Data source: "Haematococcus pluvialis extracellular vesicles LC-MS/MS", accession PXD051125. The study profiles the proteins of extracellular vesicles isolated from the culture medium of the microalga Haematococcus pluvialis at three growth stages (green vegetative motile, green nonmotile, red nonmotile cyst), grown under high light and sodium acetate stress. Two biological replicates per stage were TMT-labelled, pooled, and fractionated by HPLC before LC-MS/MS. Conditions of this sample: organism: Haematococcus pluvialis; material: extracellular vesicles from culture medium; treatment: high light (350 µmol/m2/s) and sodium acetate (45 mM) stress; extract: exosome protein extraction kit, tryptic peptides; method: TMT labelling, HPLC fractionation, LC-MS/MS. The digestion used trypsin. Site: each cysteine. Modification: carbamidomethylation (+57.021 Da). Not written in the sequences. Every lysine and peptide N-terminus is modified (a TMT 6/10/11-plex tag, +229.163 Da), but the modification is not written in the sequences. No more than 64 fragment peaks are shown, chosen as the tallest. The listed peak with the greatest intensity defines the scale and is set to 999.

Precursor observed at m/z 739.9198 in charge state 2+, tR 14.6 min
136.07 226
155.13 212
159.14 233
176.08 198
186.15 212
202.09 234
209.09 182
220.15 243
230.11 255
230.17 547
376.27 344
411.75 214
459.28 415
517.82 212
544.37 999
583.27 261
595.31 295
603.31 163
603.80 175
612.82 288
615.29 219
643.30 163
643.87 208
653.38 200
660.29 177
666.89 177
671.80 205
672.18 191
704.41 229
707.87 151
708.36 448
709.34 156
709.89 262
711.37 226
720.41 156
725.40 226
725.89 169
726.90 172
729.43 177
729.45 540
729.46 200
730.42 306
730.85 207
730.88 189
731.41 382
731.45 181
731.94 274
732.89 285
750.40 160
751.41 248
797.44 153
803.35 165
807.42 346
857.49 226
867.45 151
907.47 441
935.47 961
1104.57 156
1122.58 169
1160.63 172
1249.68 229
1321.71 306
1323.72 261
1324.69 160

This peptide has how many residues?
It has 9 residues.

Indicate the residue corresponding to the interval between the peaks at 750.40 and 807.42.
Between the peaks lies a gap of 57.02, matching glycine (G), for which the residue mass is 57.02.

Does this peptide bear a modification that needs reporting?
No.

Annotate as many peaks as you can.
136.07: imm. Y; 376.27: y1; 459.28: b2; 544.37: y3; 729.45: y5; 731.41: precursor-17^2+; 750.40: b4; 807.42: b5; 857.49: y6; 935.47: b6

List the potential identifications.
1. TQYQGQPAK (99%)

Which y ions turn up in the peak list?
y1, y3, y5 and y6.

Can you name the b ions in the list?
b2, b4, b5 and b6.

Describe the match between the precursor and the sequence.
The expected m/z is 739.9220, making the error -3.0 ppm.